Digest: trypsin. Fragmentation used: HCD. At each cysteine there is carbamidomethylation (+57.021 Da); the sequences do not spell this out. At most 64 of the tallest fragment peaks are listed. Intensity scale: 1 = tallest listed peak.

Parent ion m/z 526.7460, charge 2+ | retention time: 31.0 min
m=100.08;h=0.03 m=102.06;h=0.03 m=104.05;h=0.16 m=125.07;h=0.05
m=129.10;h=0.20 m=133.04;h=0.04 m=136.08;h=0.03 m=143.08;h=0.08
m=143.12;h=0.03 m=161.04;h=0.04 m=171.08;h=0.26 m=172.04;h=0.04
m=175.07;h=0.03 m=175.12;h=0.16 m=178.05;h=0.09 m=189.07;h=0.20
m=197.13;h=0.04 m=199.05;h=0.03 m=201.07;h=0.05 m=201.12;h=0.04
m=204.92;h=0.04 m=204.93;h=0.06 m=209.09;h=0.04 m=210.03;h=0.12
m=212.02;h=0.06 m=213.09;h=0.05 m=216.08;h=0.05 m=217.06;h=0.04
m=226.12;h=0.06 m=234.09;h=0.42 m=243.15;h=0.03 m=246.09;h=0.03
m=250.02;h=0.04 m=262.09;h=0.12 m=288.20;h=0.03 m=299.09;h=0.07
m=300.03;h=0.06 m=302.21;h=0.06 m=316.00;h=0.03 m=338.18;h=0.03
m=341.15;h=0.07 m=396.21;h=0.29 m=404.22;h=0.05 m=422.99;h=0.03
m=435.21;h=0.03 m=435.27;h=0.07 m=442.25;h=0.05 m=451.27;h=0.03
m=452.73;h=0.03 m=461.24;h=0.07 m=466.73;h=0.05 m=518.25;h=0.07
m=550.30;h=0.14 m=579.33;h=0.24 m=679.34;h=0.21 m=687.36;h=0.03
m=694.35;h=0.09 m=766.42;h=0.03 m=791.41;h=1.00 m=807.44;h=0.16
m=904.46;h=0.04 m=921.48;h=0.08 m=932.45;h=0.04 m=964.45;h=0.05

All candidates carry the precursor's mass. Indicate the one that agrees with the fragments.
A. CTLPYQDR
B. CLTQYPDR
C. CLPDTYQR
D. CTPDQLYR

D - CTPDQLYR. The number of matched b and y ions is 4 for A, 1 for B, 1 for C and 8 for D.

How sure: 99%
Assignments: 791.41 (y6); 234.09 (a2); 396.21 (y6++); 579.33 (y4); 175.12 (y1); 262.09 (b2); 694.35 (y5); 341.15 (PDQ internal); 213.09 (PD internal); 133.04 (a1); 451.27 (y3); 136.08 (imm. Y); 338.18 (y2)